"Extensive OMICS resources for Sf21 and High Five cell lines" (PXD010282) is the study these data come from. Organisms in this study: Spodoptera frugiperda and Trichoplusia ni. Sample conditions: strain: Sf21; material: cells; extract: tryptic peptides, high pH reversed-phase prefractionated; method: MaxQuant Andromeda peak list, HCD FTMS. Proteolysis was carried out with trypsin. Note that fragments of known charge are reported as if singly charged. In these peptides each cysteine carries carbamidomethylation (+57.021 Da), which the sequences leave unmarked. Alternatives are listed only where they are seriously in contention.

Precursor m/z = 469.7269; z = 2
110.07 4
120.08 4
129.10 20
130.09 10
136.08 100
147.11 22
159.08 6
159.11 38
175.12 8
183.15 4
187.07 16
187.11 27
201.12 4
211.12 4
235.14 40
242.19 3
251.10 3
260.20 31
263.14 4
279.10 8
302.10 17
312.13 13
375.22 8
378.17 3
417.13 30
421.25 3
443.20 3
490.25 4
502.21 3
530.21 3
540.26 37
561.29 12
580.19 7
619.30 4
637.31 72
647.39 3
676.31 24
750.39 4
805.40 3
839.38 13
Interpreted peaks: y1-H2O 129.10; y1-NH3 130.09; Y immonium 136.08; y1 147.11; int. DA-CO 159.08; int. DA 187.07; a2 235.14; y2-H2O 242.19; int. YD-CO 251.10; y2 260.20; b2 263.14; int. YD 279.10; int. DAD 302.10; y3 375.22; b3 378.17; int. DADD 417.13; y4 490.25; y5 561.29; y6 676.31; y7 839.38
First choice: VYDADDIK
ID confidence: 99%
Theoretical neutral mass: 937.4393 Da; Mass error: -0.0 ppm; Explained intensity: 60%; Bonds covered: 7 of 7; Precursor neutral mass: 937.439 Da; Order taken from the database: none